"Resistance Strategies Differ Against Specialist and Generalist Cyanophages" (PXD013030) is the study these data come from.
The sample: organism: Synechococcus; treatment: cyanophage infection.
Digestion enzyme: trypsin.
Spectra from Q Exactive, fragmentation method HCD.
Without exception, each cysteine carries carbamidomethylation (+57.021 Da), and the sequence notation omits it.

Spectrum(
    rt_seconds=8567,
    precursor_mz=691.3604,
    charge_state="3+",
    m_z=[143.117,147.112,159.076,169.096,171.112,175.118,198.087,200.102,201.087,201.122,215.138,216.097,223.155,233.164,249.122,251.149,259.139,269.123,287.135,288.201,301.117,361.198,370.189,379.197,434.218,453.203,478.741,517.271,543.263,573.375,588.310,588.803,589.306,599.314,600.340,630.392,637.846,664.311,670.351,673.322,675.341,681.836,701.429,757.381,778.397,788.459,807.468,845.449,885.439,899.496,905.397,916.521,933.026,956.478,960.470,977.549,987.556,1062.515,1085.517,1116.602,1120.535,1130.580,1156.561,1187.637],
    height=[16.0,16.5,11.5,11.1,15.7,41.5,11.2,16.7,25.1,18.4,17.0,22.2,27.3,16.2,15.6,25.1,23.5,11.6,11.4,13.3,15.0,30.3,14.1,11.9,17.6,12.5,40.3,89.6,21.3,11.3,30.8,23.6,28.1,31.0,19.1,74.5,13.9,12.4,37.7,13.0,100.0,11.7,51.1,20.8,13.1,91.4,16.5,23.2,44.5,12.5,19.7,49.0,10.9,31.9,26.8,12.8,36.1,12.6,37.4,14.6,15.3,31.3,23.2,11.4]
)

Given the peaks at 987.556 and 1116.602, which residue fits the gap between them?
The gap amounts to 129.046; the matching residue is glutamate (E) at residue mass 129.043.

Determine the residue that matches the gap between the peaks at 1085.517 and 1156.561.
The match is alanine (A): gap 71.044, residue mass 71.037.

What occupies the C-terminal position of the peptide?
That is arginine (R).

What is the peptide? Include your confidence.
REALEASQAEAQSAGTALLR
Conf.: high

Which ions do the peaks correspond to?
159.076: AS internal, 175.118: y1, 198.087: SQ-H2O internal, 200.102: QA internal, 201.087: EA internal, 216.097: SQ internal, 269.123: b2-NH3, 287.135: ASQ internal, 288.201: y2, 370.189: b7-H2O(2+), 379.197: b7(2+), 434.218: b8-H2O(2+), 478.741: b9(2+), 543.263: b10(2+), 573.375: y5, 599.314: b5, 630.392: y6, 670.351: b6, 701.429: y7, 757.381: b7, 788.459: y8, 885.439: b8, 899.496: y9-NH3, 916.521: y9, 956.478: b9, 987.556: y10, 1085.517: b10, 1116.602: y11, 1156.561: b11, 1187.637: y12

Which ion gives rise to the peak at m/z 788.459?
Peak m/z 788.459 -> y8: the last 8 residues (SAGTALLR), charge 1+.

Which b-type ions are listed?
b5, b6, b7, b8, b9, b10 and b11.

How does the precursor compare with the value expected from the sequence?
The calculated m/z equals 691.3625; accordingly, the error equals -3.1 ppm.

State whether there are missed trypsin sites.
1, on the C-terminal side of R1.